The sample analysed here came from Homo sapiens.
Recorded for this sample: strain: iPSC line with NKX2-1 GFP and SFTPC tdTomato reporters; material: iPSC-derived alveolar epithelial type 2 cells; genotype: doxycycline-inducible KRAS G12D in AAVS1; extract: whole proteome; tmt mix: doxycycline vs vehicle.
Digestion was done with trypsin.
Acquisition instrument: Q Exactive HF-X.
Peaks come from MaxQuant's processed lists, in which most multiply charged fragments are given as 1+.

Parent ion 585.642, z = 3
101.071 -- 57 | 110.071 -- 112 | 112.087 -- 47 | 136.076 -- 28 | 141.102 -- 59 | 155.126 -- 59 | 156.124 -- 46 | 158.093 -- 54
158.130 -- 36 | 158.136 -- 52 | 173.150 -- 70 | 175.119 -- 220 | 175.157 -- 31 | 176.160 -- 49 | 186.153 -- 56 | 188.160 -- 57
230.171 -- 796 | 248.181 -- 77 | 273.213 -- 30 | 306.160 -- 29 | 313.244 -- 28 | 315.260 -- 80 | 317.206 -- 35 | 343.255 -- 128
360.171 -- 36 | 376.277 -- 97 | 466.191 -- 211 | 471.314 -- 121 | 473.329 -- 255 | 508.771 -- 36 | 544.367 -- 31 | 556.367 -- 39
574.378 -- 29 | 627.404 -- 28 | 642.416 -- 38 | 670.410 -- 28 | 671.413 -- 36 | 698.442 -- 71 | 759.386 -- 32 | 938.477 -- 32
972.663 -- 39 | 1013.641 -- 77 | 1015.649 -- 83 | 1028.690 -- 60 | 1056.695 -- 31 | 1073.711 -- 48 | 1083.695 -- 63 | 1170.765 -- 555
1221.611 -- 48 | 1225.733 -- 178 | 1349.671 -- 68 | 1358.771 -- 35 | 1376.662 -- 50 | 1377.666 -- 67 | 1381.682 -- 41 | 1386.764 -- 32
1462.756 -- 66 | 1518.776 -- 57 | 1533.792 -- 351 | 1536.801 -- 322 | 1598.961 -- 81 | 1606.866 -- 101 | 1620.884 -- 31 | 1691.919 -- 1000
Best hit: [TMT6plex]-LQAQM[Oxidation]K[TMT6plex]DC[Carbamidomethyl]MR, very likely
Mods: a TMT 6/10/11-plex tag on the N-terminus, oxidation on M5, a TMT 6/10/11-plex tag on K6 and carbamidomethylation on C8; Elemental formula: C66[13C]8H129N19[15N]2O21S3; Intensity explained: 30%; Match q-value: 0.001; Order not fixed by the main ion series: A3-Q4, K6-D7
Labelled peaks:
101.071	Q immonium
112.087	R-NH3 immonium
158.093	y1-NH3
175.119	y1
230.171	intact tag
306.160	y2
315.260	a1
343.255	b1
466.191	y3
471.314	b2
642.416	a4
670.410	b4
938.477	y5
1225.733	b7-CH4SO